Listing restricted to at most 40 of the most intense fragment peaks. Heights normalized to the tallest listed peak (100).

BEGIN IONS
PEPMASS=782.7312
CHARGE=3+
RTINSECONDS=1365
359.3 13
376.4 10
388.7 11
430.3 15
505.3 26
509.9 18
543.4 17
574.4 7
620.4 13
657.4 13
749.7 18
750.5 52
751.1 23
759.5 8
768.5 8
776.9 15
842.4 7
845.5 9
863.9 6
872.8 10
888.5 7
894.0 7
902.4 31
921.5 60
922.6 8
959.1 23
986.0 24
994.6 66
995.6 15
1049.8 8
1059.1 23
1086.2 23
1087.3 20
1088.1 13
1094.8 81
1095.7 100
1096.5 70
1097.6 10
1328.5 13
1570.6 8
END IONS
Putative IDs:
- (+229.16)-EAINQGMDE(-18.01)ELERDEK(+229.16) - 0.40
- (+229.16)-EAINQGMD(-18.01)EELERDEK(+229.16) - 0.40
- (+229.16)-EAINQGMDEE(-18.01)LERDEK(+229.16) - 0.10
Same sequence; the site is what is uncertain.
Source protein: Pyruvate dehydrogenase E1 component subunit beta, mitochondrial (Pdhb, Q9D051)
Measured neutral mass: 2345.172 Da
Ions assigned (first sequence):
359.3 b1 or y1-NH3
376.4 y1
388.7 y4²⁺
430.3 b2
505.3 y2
509.9 y6²⁺
543.4 b3
574.4 y7²⁺
620.4 y3
657.4 b4
759.5 y4-NH3
842.4 b6
845.5 y12²⁺
863.9 b13²⁺
888.5 y5-NH3
902.4 y13²⁺
921.5 b14²⁺
959.1 y14²⁺
994.6 y15²⁺
1328.5 b10
1570.6 b12

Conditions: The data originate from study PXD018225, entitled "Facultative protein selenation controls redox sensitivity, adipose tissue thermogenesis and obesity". The sample was taken from Mus musculus. Digest: trypsin. Instrument used: LTQ Orbitrap Velos. Fragmentation used: CID. Fragment m/z values are accurate only to about 0.5.